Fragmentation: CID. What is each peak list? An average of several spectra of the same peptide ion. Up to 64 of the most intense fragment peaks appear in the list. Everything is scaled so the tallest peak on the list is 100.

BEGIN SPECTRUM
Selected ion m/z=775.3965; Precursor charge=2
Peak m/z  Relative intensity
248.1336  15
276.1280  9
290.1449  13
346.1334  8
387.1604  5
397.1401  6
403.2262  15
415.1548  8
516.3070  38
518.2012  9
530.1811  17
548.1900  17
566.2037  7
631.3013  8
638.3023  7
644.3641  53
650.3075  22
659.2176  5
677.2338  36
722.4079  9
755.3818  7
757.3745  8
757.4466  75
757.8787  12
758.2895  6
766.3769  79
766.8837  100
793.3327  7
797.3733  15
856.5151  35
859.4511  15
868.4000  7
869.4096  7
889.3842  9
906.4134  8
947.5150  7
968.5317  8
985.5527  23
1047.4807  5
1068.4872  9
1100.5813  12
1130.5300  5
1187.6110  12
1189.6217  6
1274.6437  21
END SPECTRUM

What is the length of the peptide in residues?
It has 13 residues.

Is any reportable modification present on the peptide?
Modifications to report: none.

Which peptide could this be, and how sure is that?
QFSSDEVLQLLDR (near certain, 99%)

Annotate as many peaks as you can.
a2 (248.13); b2 (276.13); y2 (290.14); b3-NH3 (346.13); y3 (403.23); y4 (516.31); b5-NH3 (548.19); y5 (644.36); b6-NH3 (677.23); y6 (757.45); p-H2O^2+ (766.38); p-H2O^2+ isotope (766.88); b7 (793.33); y7 (856.52); b8-NH3 (889.38); b8 (906.41); y8-NH3 (968.53); y8 (985.55); y9 (1100.58); b10-NH3 (1130.53); y10 (1187.61); y11 (1274.64)

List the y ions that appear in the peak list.
y2, y3, y4, y5, y6, y7, y8, y9, y10 and y11.

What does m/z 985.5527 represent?
Peak at m/z 985.5527, assigned y8: the last 8 residues (EVLQLLDR), charge 1+.

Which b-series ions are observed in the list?
b2, b7 and b8.